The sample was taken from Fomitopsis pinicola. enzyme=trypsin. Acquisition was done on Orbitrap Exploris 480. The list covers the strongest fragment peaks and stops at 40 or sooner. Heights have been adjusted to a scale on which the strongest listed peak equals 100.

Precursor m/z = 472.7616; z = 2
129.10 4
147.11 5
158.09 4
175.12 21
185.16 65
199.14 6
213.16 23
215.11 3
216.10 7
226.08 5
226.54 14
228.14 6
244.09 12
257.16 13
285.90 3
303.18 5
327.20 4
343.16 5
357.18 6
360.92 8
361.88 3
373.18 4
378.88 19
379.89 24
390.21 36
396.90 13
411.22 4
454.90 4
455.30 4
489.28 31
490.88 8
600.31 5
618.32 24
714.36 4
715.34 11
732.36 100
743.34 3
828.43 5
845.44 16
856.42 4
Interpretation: VLNEVSAGR - 99%
PTMs: none
Molecular formula: C39H69N13O14
Monoisotopic mass: 943.5087 Da
Mass error: -0.0 ppm
Intensity explained: 73%
Order taken from the database: A7-G8
Ion assignments:
129.10 4 none
147.11 5 none
158.09 4 y1-NH3
175.12 21 y1
185.16 65 a2
199.14 6 none
213.16 23 b2
215.11 3 y2-NH3
216.10 7 internal-SAG
226.08 5 internal-NE-H2O
226.54 14 none
228.14 6 internal-LN
244.09 12 internal-NE
257.16 13 none
285.90 3 none
303.18 5 y3
327.20 4 b3
343.16 5 internal-NEV
357.18 6 none
360.92 8 none
361.88 3 none
373.18 4 y4-NH3
378.88 19 none
379.89 24 none
390.21 36 y4
396.90 13 none
411.22 4 none
454.90 4 none
455.30 4 none
489.28 31 y5
490.88 8 none
600.31 5 y6-H2O
618.32 24 y6
714.36 4 y7-H2O
715.34 11 y7-NH3
732.36 100 y7
743.34 3 none
828.43 5 y8-NH3
845.44 16 y8
856.42 4 none